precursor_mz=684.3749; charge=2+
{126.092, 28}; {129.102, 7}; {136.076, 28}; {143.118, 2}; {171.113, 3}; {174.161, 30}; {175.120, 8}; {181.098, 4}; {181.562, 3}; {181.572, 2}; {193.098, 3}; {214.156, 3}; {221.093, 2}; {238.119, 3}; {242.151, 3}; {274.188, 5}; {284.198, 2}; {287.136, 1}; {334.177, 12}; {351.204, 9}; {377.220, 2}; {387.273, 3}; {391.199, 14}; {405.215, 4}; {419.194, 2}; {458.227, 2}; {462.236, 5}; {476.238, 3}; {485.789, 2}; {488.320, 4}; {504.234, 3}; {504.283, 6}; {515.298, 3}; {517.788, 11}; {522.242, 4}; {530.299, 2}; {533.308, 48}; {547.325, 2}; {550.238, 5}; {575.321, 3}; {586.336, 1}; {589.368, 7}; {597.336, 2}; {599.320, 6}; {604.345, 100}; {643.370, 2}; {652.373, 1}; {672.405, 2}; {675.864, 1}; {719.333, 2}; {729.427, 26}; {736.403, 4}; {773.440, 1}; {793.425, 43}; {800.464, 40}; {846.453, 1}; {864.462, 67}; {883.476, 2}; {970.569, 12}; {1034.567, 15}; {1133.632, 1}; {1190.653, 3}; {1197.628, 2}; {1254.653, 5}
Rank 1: LGYK[Acetyl]AGM[Oxidation]TTIVR (near certain)
PTMs: acetylation on K4 and oxidation on M7
Monoisotopic mass: 1366.7279 Da
Error: +5.4 ppm
Explained intensity: 60%
Backbone bonds with an ion: 11 of 11
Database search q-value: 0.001
Species: Saccharomyces cerevisiae
Cleavage: one end was not made by the enzyme
Ion assignments: 864.462 y8, 793.425 y7, 800.464 y8-CH4SO, 136.076 imm Y, 126.092 imm K(ac)-NH3, 729.427 y7-CH4SO, 1034.567 y9, 391.199 int. GYK[Acetyl], 334.177 b3, 970.569 y9-CH4SO, 517.788 y9++, 175.120 y1, 589.368 y5, 504.283 b4, 599.320 y10++, 274.188 y2, 1254.653 y11, 462.236 int. GYK[Acetyl]A, 736.403 y6, 488.320 y4, 405.215 int. YK[Acetyl]A, 1190.653 y11-CH4SO, 387.273 y3, 575.321 b5, 171.113 b2, 485.789 y9-CH4SO++, 1197.628 y10, 547.325 a5, 672.405 y6-CH4SO, 143.118 a2, 675.864 precursor-NH3++, 1133.632 y10-CH4SO, 846.453 y8-H2O, 652.373 precursor-CH4SO++

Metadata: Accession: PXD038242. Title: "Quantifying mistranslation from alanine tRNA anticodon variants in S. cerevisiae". The sample is from Saccharomyces cerevisiae. Sample details: material: cells; medium: medium lacking leucine and uracil. Cleaved with trypsin. The spectra come from Orbitrap Eclipse, and fragmentation was by HCD.